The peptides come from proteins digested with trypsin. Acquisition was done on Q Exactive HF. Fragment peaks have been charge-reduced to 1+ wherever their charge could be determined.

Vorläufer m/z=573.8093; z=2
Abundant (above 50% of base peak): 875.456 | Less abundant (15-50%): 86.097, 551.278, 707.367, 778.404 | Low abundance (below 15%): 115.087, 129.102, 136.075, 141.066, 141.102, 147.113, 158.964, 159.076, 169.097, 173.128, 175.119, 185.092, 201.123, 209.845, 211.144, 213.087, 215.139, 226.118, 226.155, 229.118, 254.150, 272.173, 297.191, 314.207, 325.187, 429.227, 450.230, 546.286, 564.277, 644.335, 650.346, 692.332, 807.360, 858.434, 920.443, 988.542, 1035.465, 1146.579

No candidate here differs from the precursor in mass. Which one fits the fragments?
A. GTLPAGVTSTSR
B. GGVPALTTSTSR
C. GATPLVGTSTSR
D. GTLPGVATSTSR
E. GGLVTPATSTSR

Answer: A

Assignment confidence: confident, 99%
Peak labels: y1 at 175.119 | y4 at 450.230 | y5 at 551.278 | y6 at 650.346 | y7 at 707.367 | y8 at 778.404 | y9 at 875.456 | y10 at 988.542 | b2 at 159.076 | y9-NH3 at 858.434 | y9-H2O²⁺ at 429.227 | b2-H2O at 141.066 | b3-H2O at 254.150 | internal PA-CO at 141.102 | internal PA at 169.097 | internal VT-CO at 173.128 | internal VT at 201.123 | internal LP at 211.144 | internal TL at 215.139 | internal PAG at 226.118 | internal PAGV at 325.187 | imm. L/I at 86.097